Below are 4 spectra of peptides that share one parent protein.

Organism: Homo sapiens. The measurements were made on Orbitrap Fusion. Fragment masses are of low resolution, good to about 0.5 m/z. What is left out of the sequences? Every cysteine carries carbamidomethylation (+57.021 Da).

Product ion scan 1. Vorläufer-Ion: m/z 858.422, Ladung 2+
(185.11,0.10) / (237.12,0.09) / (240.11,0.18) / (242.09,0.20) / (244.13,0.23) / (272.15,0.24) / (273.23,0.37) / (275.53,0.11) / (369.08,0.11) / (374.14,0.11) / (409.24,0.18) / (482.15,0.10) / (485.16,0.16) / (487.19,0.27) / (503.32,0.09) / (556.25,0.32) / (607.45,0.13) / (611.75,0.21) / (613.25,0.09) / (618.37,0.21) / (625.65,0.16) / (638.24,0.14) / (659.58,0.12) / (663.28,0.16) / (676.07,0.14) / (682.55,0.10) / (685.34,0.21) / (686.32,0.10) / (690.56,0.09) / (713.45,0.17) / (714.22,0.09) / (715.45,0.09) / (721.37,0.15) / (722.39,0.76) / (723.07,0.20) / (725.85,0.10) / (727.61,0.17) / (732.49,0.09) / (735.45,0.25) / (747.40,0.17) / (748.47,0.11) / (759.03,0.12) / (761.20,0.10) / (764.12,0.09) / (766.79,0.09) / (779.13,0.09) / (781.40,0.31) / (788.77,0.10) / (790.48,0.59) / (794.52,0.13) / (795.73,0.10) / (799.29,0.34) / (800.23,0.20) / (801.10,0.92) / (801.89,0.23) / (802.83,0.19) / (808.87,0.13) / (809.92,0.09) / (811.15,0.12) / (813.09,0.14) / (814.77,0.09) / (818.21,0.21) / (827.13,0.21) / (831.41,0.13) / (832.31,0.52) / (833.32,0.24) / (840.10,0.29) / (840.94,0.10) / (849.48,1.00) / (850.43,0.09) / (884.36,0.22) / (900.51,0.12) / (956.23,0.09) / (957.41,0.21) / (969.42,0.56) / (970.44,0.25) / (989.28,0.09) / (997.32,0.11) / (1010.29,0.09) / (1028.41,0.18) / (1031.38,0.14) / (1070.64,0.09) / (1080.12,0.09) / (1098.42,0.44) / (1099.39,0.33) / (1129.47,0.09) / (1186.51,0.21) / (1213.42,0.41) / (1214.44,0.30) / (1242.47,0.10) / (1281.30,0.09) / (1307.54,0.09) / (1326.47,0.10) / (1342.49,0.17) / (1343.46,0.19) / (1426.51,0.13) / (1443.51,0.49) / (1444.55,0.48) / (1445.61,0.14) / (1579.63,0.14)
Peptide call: K[+8.0142]K[+8.0142]TEDEHFEFHSR[+10.0083]
Match confidence: 0.99
Matched peaks: [(185.11, "y1"), (272.15, "y2"), (409.24, "y3"), (556.25, "y4"), (685.34, "y5"), (832.31, "y6"), (969.42, "y7"), (1098.42, "y8"), (1213.42, "y9"), (1342.49, "y10"), (1443.51, "y11"), (722.39, "y11^2+"), (1579.63, "y12"), (790.48, "y12^2+"), (273.23, "b2"), (374.14, "b3"), (503.32, "b4"), (618.37, "b5"), (747.40, "b6"), (884.36, "b7"), (1031.38, "b8"), (1307.54, "b10"), (781.40, "y12-H2O^2+"), (485.16, "b4-H2O or y7^2+"), (1426.51, "y11-NH3 or b11-H2O"), (849.48, "parent-H2O^2+"), (686.32, "y5 iso1"), (833.32, "y6 iso1"), (970.44, "y7 iso1"), (1099.39, "y8 iso1"), (1214.44, "y9 iso1")]

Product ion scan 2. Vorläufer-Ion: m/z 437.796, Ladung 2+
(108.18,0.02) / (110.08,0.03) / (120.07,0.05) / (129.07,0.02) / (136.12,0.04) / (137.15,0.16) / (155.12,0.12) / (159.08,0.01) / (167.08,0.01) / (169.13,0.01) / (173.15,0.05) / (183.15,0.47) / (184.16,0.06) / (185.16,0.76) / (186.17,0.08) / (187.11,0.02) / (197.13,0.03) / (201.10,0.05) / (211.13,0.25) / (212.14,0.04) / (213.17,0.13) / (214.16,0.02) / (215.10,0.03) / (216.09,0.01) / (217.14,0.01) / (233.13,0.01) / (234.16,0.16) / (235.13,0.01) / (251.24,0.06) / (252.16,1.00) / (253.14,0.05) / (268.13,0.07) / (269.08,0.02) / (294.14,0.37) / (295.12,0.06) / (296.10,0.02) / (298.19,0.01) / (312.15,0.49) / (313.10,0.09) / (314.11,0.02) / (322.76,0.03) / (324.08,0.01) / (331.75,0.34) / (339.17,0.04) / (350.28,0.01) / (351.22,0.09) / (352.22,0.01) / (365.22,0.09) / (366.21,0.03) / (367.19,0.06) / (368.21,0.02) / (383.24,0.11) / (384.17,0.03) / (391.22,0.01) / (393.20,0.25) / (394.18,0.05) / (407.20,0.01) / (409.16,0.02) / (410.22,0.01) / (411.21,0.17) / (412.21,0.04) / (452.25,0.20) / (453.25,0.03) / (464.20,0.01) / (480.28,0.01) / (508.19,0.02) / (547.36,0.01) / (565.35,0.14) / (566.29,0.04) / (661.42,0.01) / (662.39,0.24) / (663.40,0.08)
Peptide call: VLPITVPK[+8.0142]
Match confidence: 0.99
Matched peaks: [(155.12, "y1"), (252.16, "y2"), (351.22, "y3"), (452.25, "y4"), (565.35, "y5"), (662.39, "y6"), (331.75, "y6^2+"), (213.17, "b2"), (137.15, "y1-H2O"), (234.16, "y2-H2O"), (185.16, "a2"), (352.22, "y3 iso1"), (453.25, "y4 iso1"), (566.29, "y5 iso1"), (663.40, "y6 iso1")]

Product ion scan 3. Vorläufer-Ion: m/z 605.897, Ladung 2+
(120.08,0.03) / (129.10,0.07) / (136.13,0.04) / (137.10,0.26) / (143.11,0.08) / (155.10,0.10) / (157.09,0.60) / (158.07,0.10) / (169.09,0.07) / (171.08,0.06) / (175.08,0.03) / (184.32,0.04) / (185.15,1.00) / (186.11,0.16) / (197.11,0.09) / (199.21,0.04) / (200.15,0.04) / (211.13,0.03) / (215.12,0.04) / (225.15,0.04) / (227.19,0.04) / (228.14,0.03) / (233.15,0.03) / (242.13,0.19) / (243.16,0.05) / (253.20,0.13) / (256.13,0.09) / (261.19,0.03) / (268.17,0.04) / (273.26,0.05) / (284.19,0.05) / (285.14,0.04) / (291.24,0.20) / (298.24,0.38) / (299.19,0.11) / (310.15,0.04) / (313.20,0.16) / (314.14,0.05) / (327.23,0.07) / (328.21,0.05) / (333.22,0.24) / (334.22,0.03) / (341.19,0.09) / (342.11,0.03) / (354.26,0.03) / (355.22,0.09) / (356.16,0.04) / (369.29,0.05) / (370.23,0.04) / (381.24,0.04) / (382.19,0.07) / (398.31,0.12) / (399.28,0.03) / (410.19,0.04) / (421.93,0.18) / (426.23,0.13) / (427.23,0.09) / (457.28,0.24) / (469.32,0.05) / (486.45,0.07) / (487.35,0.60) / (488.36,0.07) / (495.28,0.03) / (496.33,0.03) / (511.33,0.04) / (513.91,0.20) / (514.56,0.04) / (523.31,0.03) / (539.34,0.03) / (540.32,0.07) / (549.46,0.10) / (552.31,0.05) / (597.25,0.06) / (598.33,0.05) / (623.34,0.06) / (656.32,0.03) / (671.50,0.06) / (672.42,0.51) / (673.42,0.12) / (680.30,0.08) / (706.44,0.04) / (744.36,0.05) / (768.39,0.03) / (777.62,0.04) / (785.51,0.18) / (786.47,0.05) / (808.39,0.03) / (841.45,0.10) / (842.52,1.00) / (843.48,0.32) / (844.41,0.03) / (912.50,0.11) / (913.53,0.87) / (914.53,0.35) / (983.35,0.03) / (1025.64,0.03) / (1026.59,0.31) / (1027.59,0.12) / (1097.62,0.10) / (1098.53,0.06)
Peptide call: LALAGIGQPVK[+8.0142]K[+8.0142]
Match confidence: 0.99
Matched peaks: [(155.10, "y1"), (291.24, "y2"), (487.35, "y4"), (672.42, "y6"), (785.51, "y7"), (842.52, "y8"), (421.93, "y8^2+"), (913.53, "y9"), (457.28, "y9^2+"), (1026.59, "y10"), (513.91, "y10^2+"), (1097.62, "y11"), (549.46, "y11^2+"), (185.15, "b2"), (298.24, "b3"), (369.29, "b4"), (426.23, "b5"), (539.34, "b6"), (137.10, "y1-H2O"), (273.26, "y2-H2O"), (469.32, "y4-H2O"), (706.44, "b8-H2O"), (157.09, "a2"), (341.19, "a4"), (398.31, "a5"), (511.33, "a6"), (488.36, "y4 iso1"), (673.42, "y6 iso1"), (786.47, "y7 iso1"), (843.48, "y8 iso1"), (914.53, "y9 iso1"), (1027.59, "y10 iso1"), (1098.53, "y11 iso1")]

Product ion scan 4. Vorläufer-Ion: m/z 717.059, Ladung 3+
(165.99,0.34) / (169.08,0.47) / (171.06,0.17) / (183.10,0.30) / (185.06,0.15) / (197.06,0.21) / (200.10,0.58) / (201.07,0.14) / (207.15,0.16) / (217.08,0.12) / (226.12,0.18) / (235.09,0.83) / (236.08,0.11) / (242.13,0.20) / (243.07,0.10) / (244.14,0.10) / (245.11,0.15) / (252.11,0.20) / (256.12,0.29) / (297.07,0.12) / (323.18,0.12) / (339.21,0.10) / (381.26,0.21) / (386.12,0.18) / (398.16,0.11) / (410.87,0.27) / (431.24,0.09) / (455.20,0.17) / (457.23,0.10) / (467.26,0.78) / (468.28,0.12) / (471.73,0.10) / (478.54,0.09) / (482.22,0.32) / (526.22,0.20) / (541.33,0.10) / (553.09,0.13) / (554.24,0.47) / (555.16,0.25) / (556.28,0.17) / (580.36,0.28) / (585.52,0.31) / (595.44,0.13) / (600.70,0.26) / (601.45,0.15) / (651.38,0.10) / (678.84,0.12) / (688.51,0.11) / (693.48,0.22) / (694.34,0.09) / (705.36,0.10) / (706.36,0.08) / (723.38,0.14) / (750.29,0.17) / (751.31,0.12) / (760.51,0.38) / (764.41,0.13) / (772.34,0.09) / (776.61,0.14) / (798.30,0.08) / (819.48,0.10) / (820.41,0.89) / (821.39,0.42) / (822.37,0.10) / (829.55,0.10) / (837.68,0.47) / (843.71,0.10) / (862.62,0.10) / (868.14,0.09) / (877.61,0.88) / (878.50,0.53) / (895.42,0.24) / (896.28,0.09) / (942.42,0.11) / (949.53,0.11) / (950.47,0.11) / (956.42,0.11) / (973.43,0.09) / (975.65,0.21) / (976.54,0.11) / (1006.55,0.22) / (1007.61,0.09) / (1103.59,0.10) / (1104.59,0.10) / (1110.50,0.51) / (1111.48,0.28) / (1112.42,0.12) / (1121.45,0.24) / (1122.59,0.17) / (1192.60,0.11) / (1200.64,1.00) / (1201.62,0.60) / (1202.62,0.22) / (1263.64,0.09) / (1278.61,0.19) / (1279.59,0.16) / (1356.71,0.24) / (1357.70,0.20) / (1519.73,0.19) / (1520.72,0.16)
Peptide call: AQPVPHYGVPFK[+8.0142]PQIPEAR[+10.0083]
Match confidence: 0.99
Matched peaks: [(185.06, "y1"), (256.12, "y2"), (482.22, "y4"), (595.44, "y5"), (723.38, "y6"), (820.41, "y7"), (410.87, "y7^2+"), (956.42, "y8"), (1103.59, "y9"), (1200.64, "y10"), (1356.71, "y12"), (678.84, "y12^2+"), (1519.73, "y13"), (760.51, "y13^2+"), (877.61, "y15^2+"), (585.52, "y15^3+"), (975.65, "y17^2+"), (200.10, "b2"), (297.07, "b3"), (949.53, "b9"), (821.39, "y7 iso1"), (1201.62, "y10 iso1"), (1357.70, "y12 iso1"), (1520.72, "y13 iso1")]

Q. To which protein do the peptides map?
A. Targeting protein for Xklp2 (TPX2, Q9ULW0).

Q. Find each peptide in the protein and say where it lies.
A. LALAGIGQPVKK (238-249), KKTEDEHFEFHSR (448-460), VLPITVPK (478-485), AQPVPHYGVPFKPQIPEAR (513-531).

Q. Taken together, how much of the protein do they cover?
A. Sequence coverage: 52/747 residues, 7%.